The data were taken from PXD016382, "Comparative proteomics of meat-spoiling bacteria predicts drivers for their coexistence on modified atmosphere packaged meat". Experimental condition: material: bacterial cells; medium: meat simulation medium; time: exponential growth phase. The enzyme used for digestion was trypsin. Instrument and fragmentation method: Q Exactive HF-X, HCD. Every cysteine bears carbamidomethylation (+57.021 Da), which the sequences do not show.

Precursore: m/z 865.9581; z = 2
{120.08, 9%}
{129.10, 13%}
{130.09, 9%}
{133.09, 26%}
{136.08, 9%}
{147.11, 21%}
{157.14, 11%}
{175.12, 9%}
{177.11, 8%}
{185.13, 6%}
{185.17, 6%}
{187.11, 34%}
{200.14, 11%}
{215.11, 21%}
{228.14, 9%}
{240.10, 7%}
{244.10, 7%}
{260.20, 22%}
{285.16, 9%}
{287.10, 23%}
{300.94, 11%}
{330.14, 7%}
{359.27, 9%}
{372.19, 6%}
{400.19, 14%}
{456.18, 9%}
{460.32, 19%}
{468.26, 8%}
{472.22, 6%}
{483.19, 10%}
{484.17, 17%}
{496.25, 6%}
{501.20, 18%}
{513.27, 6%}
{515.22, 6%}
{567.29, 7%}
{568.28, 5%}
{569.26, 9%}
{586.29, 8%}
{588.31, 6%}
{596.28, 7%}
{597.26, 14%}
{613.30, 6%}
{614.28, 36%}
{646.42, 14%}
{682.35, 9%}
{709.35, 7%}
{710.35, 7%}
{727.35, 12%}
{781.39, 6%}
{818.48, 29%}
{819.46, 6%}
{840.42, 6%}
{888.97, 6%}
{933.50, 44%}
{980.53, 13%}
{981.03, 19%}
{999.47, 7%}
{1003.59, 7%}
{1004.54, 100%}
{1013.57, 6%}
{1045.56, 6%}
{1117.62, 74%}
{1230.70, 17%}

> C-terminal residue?
K = lysine.

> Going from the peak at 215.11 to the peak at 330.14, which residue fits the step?
Gap: 115.03 | Match: asparagine (N) with deamidation | Residue mass: 115.03

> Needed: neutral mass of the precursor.
By the relation M = (m/z − 1.00728) × 2, M is 1729.902 Da.

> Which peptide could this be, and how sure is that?
DVN[Deamidated]GNLLADGDSVTVIK, probability 99%

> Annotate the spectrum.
{"147.11": "y1 +K", "260.20": "y2 +I", "359.27": "y3 +V", "460.32": "y4 +T", "646.42": "y6 +SV", "818.48": "y8 +GD", "933.50": "y9 +D", "1004.54": "y10 +A", "1117.62": "y11 +L", "1230.70": "y12 +L", "215.11": "b2 +DV", "330.14": "b3 +N[Deamidated]", "501.20": "b5 +GN", "614.28": "b6 +L", "129.10": "y1-H2O", "130.09": "y1-NH3", "483.19": "b5-H2O", "484.17": "b5-NH3", "596.28": "b6-H2O", "597.26": "b6-NH3", "781.39": "b8-NH3", "187.11": "a2", "586.29": "a6", "157.14": "int. LA-CO", "185.13": "int. LA", "200.14": "int. NL-CO", "228.14": "int. NL", "244.10": "int. ADG", "285.16": "int. GNL", "287.10": "int. N[Deamidated]GN", "400.19": "int. N[Deamidated]GNL"}

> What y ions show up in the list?
y1, y2, y3, y4, y6, y8, y9, y10, y11 and y12.